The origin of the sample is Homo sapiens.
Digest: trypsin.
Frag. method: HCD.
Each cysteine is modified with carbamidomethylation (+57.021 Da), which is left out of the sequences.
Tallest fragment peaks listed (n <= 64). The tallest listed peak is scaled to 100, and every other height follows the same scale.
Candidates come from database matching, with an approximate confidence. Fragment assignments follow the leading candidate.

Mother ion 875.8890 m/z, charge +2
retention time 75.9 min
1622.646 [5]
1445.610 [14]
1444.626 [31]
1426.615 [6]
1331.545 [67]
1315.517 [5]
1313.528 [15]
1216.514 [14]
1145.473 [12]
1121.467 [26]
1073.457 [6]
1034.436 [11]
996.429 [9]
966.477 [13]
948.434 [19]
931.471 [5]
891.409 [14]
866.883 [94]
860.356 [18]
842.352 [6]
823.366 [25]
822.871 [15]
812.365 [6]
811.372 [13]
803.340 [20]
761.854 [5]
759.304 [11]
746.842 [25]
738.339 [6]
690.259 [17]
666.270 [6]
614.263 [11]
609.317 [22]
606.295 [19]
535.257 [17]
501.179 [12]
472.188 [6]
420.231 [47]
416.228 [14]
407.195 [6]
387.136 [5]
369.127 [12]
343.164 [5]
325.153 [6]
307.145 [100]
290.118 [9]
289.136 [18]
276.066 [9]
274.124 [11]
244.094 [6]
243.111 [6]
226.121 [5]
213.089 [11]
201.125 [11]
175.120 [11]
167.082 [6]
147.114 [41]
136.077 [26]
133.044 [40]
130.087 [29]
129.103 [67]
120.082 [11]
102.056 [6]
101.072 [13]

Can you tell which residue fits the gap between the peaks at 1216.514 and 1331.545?
The gap amounts to 115.031; the matching residue is aspartate (D) at residue mass 115.027.

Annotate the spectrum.
147.114 [y1 +K] | 307.145 [y2 +C] | 420.231 [y3 +I] | 535.257 [y4 +D] | 606.295 [y5 +A] | 891.409 [y8 +PGM] | 948.434 [y9 +G] | 609.317 [y11++ +RL] | 746.842 [y13++ +CD] | 811.372 [y14++ +E] | 690.259 [b5] | 803.340 [b6 +L] | 860.356 [b7 +G] | 1145.473 [b10 +PGM] | 1216.514 [b11 +A] | 1331.545 [b12 +D] | 666.270 [b12++] | 1444.626 [b13 +I] | 129.103 [y1-H2O] | 130.087 [y1-NH3] | 289.136 [y2-H2O] | 290.118 [y2-NH3] | 842.352 [b7-H2O] | 996.429 [b9-H2O] | 1313.528 [b12-H2O] | 1426.615 [b13-H2O] | 102.056 [a1] | 866.883 [p-H2O++] | 274.124 [internal-IC] | 276.066 [internal-CD] | 472.188 [internal-PGMAD] | 133.044 [imm C(cam)]

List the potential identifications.
EECDRLGPGMADICK
How sure: 99%
Lower-ranked matches: none close

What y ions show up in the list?
y1, y2, y3, y4, y5, y8, y9, y11, y13 and y14.

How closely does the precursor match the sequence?
Taking 875.8815 as the calculated m/z, the error equals +8.6 ppm.